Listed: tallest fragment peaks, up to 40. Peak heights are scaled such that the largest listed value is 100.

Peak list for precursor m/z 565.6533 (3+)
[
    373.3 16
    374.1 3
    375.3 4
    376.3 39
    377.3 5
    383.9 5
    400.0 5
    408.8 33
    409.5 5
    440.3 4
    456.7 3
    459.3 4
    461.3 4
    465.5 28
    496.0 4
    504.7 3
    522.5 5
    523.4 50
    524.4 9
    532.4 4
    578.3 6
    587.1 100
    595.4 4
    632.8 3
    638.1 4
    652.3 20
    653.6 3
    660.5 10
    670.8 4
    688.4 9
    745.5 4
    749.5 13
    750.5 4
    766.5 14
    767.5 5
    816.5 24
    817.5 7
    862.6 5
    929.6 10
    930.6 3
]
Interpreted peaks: y1+ +K(tmt) = 376.3 | y2+ +F = 523.4 | y4+ +NE = 766.5 | y5++ +L = 440.3 | b3+ +(tmt)-SGS = 461.3 | b5+ +VQ = 688.4 | b6+ +G = 745.5 | b6++ = 373.3 | b7+ +A = 816.5 | b7++ = 408.8 | b8+ +L = 929.6 | b8++ = 465.5 | b9++ +N = 522.5 | b10++ +E = 587.1 | b11++ +F = 660.5 | y4-NH3+ = 749.5 | y5-NH3+ = 862.6 | a4+ = 532.4 | y1+ iso1 = 377.3 | y2+ iso1 = 524.4 | y4-NH3+ iso1 = 750.5 | y4+ iso1 = 767.5 | b7+ iso1 = 817.5 | b8+ iso1 = 930.6
Sequence: (tmt)-SGSVQGALNEFK(tmt)
Probability: 99%
PTMs: a TMT 6/10/11-plex tag on the N-terminus and a TMT 6/10/11-plex tag on K12
Theoretical neutral mass: 1693.9405 Da
Precursor error: -1.4 ppm
Explained intensity: 84%
Protein: Uncharacterized protein (PECAL_2P26930, A0A8J2X0P6)
Residues the ladder does not order: S1-S3, V4-Q5

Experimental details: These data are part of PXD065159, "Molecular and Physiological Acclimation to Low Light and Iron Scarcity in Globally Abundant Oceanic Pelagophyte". This sample is of Pelagomonas calceolata origin. Conditions of this sample: strain: CCMP1756; material: cells; medium: Aquil synthetic seawater; mixed conditions: iron replete, deplete and resupply at high and low light, day and night, plus pooled reference; fraction: 10. Digested with trypsin. Data were collected with CID fragmentation on LTQ Orbitrap Velos. Low-resolution MS/MS; allow 0.5 m/z on fragment masses.